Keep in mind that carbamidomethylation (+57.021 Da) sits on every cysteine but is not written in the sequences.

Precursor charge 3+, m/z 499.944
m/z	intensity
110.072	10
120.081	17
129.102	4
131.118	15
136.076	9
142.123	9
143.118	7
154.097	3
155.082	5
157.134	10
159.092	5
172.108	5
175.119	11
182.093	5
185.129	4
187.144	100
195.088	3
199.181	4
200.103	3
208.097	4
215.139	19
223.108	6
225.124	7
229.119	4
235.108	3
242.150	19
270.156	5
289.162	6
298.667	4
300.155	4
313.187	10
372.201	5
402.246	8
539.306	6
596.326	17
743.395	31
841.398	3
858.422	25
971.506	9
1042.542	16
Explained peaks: 175.12 = y1 +R, 289.16 = y2 +N, 402.25 = y3 +L, 539.31 = y4 +H, 270.16 = y4^2, 596.33 = y5 +G, 298.67 = y5^2, 743.40 = y6 +F, 372.20 = y6^2, 858.42 = y7 +D, 971.51 = y8 +I, 1042.54 = y9 +A, 215.14 = b2 +TI, 841.40 = y7-NH3, 187.14 = a2, 157.13 = internal-AI-CO, 172.11 = internal-QA-CO, 185.13 = internal-AI, 195.09 = internal-GH, 200.10 = internal-QA, 229.12 = internal-ID, 242.15 = internal-LQ, 300.16 = internal-AID, 313.19 = internal-LQA, 110.07 = immonium H, 120.08 = immonium F
Peptide call: TILQAIDFGHLNR
Certainty: confident
Elemental formula: C67H108N20O19; Share of listed intensity explained: 80%; Bond coverage: 10 of 12; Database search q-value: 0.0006; Protein: Tyrosine--tRNA ligase (tyrS, Q99TD5); Taxon: Staphylococcus aureus; Neutral mass: 1496.810 Da; Peptide ends: one end was not made by the enzyme

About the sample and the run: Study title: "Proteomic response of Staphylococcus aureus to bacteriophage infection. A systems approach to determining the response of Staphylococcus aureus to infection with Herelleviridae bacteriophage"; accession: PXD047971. Organism: Staphylococcus aureus. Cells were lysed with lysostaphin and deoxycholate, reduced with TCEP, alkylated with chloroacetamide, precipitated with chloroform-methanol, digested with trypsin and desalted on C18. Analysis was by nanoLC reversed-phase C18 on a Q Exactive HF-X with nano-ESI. Sample details: strain: SA191REV (sequence type 239); material: cells; medium: LB. The proteins had been digested by trypsin.